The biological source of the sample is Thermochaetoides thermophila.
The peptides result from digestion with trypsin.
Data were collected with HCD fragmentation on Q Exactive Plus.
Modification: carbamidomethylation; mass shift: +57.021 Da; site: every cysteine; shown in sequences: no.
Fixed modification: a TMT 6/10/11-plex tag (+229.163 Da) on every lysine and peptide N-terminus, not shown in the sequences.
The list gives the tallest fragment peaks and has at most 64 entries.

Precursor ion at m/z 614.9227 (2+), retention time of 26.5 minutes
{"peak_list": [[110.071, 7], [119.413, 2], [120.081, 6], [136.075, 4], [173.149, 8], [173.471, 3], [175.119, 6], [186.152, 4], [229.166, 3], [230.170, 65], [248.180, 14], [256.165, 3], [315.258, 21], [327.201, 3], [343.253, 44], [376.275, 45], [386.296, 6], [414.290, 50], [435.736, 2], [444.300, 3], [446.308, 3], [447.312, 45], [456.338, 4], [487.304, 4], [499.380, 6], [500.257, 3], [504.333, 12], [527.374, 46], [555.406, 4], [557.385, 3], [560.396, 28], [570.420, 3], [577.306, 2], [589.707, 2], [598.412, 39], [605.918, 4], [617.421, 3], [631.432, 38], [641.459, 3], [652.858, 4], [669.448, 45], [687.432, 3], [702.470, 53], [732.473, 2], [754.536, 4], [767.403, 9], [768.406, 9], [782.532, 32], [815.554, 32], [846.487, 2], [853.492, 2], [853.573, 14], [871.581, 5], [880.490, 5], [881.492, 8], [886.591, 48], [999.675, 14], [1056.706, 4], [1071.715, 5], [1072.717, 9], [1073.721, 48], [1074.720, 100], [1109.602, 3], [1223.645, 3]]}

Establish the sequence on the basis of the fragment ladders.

Neutral mass 1227.831 Da (precursor m/z 614.9227, 2+).

Starting from water plus a proton (19.018), the y series reads from the C-terminus:
y1 376.275: +357.257 = K(+229.16)
y2 447.312: +71.037 = A
y3 560.396: +113.084 = L/I
y4 631.432: +71.036 = A
y5 702.470: +71.038 = A
y6 815.554: +113.084 = L/I
y7 886.591: +71.037 = A
Between the last y ion and the whole peptide (MH+): 342.25 = L/I with the terminal +229.16

The b ladder begins at 1.007 (a proton) and is read from the N-terminus:
b1 343.253: +342.246 = L/I with the terminal +229.16
b2 414.290: +71.037 = A
b3 527.374: +113.084 = L/I
b4 598.412: +71.038 = A
b5 669.448: +71.036 = A
b6 782.532: +113.084 = L/I
b7 853.573: +71.041 = A
What is left from the last b ion to MH+ less water: 357.25 = K(+229.16)

The assignment is LALAAIAK, and calculation gives its mass as 1227.832 Da. The mass differences alone cannot distinguish L from I.

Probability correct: 0.99
Fragment assignments: cleaved tag 230.170, y5 702.470, b2 414.290, y7 886.591, b3 527.374, y2 447.312, y1 376.275, b5 669.448, b1 343.253, b4 598.412, y4 631.432, y6 815.554, b6 782.532, y3 560.396, a1 315.258, b7 853.573, a2 386.296, a3 499.380, precursor-H2O^2 605.918, a6 754.536, internal ALAA 327.201, a4 570.420, internal ALA 256.165